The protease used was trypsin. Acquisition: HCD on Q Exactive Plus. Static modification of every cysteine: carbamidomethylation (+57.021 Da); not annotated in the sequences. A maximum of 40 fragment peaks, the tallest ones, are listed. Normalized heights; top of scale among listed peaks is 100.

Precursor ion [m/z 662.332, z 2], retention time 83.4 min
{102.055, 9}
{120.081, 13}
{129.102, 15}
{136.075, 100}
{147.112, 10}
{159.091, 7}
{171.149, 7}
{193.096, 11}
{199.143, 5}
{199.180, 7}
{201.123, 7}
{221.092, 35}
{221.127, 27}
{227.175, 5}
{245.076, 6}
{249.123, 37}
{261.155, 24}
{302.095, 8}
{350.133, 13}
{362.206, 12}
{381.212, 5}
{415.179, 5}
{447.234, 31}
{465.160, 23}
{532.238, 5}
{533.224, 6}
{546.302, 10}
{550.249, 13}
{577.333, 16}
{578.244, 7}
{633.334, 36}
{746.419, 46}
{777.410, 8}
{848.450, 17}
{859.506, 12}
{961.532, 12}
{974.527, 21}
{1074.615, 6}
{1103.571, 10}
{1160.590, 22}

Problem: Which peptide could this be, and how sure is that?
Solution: YGEDILSVWNK, probability 99%

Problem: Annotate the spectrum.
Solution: 102.055 (immonium E); 129.102 (y1-H2O); 136.075 (immonium Y); 147.112 (y1); 159.091 (immonium W); 193.096 (a2); 199.180 (int(IL-CO)); 201.123 (int(LS)); 221.092 (b2); 227.175 (int(IL)); 245.076 (int(ED)); 261.155 (y2); 302.095 (int(GED)); 350.133 (b3); 415.179 (int(GEDI)); 447.234 (y3); 465.160 (b4); 546.302 (y4); 550.249 (a5); 578.244 (b5); 633.334 (y5); 746.419 (y6); 859.506 (y7); 974.527 (y8); 1103.571 (y9); 1160.590 (y10)

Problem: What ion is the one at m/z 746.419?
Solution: The peak at m/z 746.419 is assigned to y6, which represents the last 6 residues (LSVWNK), charge 1+.

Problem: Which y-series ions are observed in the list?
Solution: y1, y2, y3, y4, y5, y6, y7, y8, y9 and y10.

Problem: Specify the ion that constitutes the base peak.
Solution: What appears at m/z 136.075 is immonium Y, namely the immonium ion of tyrosine.

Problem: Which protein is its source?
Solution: mRNA cap-binding protein (Mp_6g05050, A0AAF6BNP0), residues 200 to 210; number of other genes with the same peptide: 1.